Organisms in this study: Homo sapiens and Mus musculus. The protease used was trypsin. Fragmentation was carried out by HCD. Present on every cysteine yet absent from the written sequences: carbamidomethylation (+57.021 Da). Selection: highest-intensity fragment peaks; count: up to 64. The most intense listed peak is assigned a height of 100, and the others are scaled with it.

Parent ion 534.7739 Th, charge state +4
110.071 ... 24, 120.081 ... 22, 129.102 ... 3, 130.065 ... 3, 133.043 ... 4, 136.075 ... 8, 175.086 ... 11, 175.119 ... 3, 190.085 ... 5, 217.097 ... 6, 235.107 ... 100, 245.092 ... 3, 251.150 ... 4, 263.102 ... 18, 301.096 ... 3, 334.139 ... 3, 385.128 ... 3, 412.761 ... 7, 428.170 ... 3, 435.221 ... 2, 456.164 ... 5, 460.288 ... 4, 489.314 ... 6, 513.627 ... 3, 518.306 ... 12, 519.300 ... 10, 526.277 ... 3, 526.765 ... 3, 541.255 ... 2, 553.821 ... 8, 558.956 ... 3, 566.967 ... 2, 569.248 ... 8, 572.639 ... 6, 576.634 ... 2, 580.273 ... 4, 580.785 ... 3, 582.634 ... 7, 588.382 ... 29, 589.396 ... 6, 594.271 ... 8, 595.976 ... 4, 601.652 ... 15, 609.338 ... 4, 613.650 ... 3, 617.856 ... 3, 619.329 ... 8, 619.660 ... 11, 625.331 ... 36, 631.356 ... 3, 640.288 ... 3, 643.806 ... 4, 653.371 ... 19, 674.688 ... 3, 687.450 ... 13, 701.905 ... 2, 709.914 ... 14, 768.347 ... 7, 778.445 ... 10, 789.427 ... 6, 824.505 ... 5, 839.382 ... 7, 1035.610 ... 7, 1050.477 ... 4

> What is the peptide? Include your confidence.
DFASCHLAQAPNHVVVSRK
Est. probability: 99%
Competing matches: none found

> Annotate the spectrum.
489.314 -> y4+, 588.382 -> y5+ +V, 687.450 -> y6+ +V, 824.505 -> y7+ +H, 412.761 -> y7++, 1035.610 -> y9+ +PN, 518.306 -> y9++, 553.821 -> y10++ +A, 617.856 -> y11++ +Q, 653.371 -> y12++ +A, 709.914 -> y13++ +L, 778.445 -> y14++ +H, 519.300 -> y14+++, 572.639 -> y15+++ +C, 601.652 -> y16+++ +S, 625.331 -> y17+++ +A, 263.102 -> b2+ +DF, 334.139 -> b3+ +A, 129.102 -> y1-H2O+, 609.338 -> y11-NH3++, 245.092 -> b2-H2O+, 235.107 -> a2+, 251.150 -> int(HL), 385.128 -> int(SCH), 456.164 -> int(ASCH), 110.071 -> immonium H, 120.081 -> immonium F, 133.043 -> immonium C(cam)

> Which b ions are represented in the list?
b2 and b3.

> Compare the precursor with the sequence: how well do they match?
Using the theoretical m/z of 534.7746, one obtains an error of -1.4 ppm.

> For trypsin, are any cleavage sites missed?
Yes; the enzyme missed 1, after R18.